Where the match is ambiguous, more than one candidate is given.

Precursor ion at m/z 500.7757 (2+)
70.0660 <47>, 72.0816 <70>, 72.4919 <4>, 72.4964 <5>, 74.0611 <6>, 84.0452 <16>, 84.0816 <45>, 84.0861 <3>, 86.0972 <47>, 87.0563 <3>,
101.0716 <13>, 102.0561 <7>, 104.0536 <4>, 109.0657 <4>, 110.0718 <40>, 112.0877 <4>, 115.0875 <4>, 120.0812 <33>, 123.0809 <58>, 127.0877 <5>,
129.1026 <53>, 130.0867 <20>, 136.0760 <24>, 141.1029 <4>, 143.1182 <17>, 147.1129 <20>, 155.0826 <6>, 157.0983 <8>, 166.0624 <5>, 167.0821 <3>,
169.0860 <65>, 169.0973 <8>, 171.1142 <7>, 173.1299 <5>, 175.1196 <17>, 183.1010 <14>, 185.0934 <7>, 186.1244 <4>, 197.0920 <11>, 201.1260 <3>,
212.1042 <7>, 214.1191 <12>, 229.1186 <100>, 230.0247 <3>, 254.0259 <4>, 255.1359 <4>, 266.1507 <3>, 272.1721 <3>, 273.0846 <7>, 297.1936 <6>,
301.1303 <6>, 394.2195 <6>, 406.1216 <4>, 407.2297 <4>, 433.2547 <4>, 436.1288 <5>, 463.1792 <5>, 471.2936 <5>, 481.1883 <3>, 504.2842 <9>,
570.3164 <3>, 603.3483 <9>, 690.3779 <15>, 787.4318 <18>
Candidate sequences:
1. VNPSVTVER: 0.98
Mods: none; Chemical formula: C42H73N13O15; Calculated monoisotopic mass: 999.5349 Da; Share of listed intensity explained: 26%; Backbone bonds with an ion: 5 of 8; Protein match: Putative Peptidase M20 (NITMOv2_4593, A0A0K2GJ51); Residues: 349-357; Organism: Nitrospira moscoviensis; Observed mass: 999.537 Da; Order not fixed by the main ion series: V1-N2, T6-E8
Marked peaks: imm P (70.0660), imm V (72.0816), imm T (74.0611), imm E-H2O (84.0452), imm N (87.0563), imm E (102.0561), imm R-NH3 (112.0877), y1 (175.1196), a2 (186.1244), b2-NH3 (197.0920), b2 (214.1191), y7++ (394.2195), y4 (504.2842), y5 (603.3483), y6 (690.3779), y7 (787.4318)

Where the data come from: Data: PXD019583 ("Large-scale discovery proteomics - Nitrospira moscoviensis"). Source species: Nitrospira moscoviensis. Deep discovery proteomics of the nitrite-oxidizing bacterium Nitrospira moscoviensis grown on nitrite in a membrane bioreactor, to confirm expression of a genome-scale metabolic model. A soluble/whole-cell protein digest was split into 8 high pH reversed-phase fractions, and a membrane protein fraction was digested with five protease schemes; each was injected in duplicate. Sample conditions: strain: M-1; genome: NZ_CP011801.1; material: cells; medium: NOB mineral salts medium with nitrite; setting: membrane bioreactor, steady state; extract: membrane protein fraction (DDM solubilised). The sample was digested using trypsin. Instrument = Q Exactive.